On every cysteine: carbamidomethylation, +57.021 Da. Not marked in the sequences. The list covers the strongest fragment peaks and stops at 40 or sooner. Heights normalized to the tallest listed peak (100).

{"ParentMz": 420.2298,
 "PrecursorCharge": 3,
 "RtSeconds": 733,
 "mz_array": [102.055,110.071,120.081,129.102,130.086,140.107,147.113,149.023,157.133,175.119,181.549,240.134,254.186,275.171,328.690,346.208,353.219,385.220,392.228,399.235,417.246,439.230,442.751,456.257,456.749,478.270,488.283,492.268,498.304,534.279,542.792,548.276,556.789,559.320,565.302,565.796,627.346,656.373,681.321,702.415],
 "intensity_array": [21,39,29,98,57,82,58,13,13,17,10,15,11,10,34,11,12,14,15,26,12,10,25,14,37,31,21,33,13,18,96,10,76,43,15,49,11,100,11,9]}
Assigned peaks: 129.102 (y1-H2O); 556.789 (b9++); 147.113 (y1); 130.086 (y1-NH3); 456.749 (b7++); 492.268 (b8++); 399.235 (b3); 102.055 (immonium E); 392.228 (b6++); 385.220 (internal-VER); 498.304 (b4); 627.346 (b5); 548.276 (b9-NH3++)
Best match: RLEVEREAEK, confident, 99%
Formula: C52H91N17O19 | Matched intensity: 38% | Species: Homo sapiens | Precursor neutral mass: 1257.668 Da | Residues whose order the peaks leave open: R1-E3

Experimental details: Species in the dataset: Escherichia coli and Homo sapiens. Sample details: strain: A549; material: cells; treatment: no fixation; dose: 1 mM labeling reagent; time: 30 min labeling; medium: Ham's F-12K with 10% FBS. Digestion protease: trypsin. Spectra from Orbitrap Eclipse, fragmentation method HCD.